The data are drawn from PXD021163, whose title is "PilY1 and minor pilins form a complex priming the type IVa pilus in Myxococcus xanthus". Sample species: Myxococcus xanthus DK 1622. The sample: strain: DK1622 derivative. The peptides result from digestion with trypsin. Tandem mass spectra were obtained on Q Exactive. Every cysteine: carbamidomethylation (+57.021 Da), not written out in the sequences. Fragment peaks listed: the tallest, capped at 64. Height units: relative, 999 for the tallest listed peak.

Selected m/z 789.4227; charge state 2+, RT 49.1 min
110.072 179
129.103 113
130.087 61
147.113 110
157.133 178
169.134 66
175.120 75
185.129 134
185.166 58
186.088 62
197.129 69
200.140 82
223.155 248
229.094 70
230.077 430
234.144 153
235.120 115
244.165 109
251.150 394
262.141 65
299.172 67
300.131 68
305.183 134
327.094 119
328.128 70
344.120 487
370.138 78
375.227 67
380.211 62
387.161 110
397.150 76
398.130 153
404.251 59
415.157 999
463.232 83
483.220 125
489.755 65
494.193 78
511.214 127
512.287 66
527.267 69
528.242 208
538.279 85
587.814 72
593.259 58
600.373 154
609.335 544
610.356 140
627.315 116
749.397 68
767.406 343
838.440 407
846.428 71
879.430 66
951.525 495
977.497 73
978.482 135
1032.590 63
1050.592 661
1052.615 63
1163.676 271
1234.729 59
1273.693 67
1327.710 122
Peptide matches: {"DNNAIVLAGTPHLDK": 0.90}
Elemental formula: C68H112N20O23
Calculated monoisotopic mass: 1576.8209 Da
Precursor error: +6.3 ppm
Share of listed intensity explained: 76%
Backbone bonds with an ion: 12 of 14
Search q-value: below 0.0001
Protein match: 2,3-bisphosphoglycerate-independent phosphoglycerate mutase (gpmI, Q1DCX8)
Position in protein: 22-36
Organism: Myxococcus xanthus
Annotation: 110.072 -> immonium H, 129.103 -> y1-H2O, 130.087 -> y1-NH3, 147.113 -> y1, 157.133 -> int. AI-CO, 185.129 -> int. AI, 186.088 -> int. NA, 223.155 -> int. HL-CO, 229.094 -> int. NN, 230.077 -> b2, 235.120 -> int. PH, 251.150 -> int. HL, 262.141 -> y2, 299.172 -> int. NAI, 300.131 -> int. NNA, 327.094 -> b3-NH3, 344.120 -> b3, 375.227 -> y3, 387.161 -> a4, 397.150 -> b4-H2O, 398.130 -> b4-NH3, 415.157 -> b4, 463.232 -> int. PHLD, 511.214 -> b5-NH3, 512.287 -> y4, 528.242 -> b5, 609.335 -> y5, 627.315 -> b6, 749.397 -> y7-H2O, 767.406 -> y7, 838.440 -> y8, 951.525 -> y9, 1032.590 -> y10-H2O, 1050.592 -> y10, 1163.676 -> y11